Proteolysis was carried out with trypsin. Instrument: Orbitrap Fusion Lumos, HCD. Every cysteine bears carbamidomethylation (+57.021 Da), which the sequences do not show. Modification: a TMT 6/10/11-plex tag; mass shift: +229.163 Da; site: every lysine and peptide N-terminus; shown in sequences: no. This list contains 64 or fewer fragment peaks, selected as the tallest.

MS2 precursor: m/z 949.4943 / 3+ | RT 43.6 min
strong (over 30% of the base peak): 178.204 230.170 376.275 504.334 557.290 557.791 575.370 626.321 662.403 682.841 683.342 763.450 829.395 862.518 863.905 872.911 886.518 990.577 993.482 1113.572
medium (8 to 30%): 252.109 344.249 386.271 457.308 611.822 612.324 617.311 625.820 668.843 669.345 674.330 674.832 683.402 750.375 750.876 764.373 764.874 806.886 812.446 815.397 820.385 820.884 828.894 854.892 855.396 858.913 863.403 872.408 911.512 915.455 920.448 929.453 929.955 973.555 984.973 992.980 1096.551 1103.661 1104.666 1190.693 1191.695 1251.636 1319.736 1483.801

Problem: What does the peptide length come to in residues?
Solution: Length: 21 residues.

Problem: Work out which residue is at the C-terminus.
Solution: Lysine, K.

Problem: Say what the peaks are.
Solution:
m/z 230.170: intact tag
m/z 252.109: int. HN
m/z 376.275: y1
m/z 386.271: b1
m/z 457.308: b2
m/z 504.334: y2
m/z 557.290: b8^2
m/z 557.791: b8^2 isotope
m/z 575.370: y3
m/z 617.311: b9-NH3^2
m/z 625.820: b9^2
m/z 626.321: b9^2 isotope
m/z 662.403: y4
m/z 674.330: b10-NH3^2
m/z 674.832: b10-NH3^2 isotope
m/z 682.841: b10^2
m/z 683.342: b10^2 isotope
m/z 683.402: b4
m/z 763.450: y5
m/z 764.373: b11^2
m/z 764.874: b11^2 isotope
m/z 812.446: b5
m/z 820.385: b12-NH3^2
m/z 820.884: b12-NH3^2 isotope
m/z 828.894: b12^2
m/z 862.518: y6
m/z 863.403: b13-H2O^2
m/z 872.408: b13^2
m/z 911.512: b6
m/z 973.555: y7-NH3
m/z 990.577: y7
m/z 992.980: b15^2
m/z 1096.551: b8-NH3
m/z 1103.661: y8
m/z 1104.666: y8 isotope
m/z 1113.572: b8
m/z 1190.693: y9
m/z 1319.736: y10

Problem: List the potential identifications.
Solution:
#1 RAPEEVSDHNYESIQVTSAQK (0.99)

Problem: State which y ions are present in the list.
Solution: y1, y2, y3, y4, y5, y6, y7, y8, y9 and y10.

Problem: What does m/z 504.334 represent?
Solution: m/z 504.334: y2, the last 2 residues (QK), charge 1+.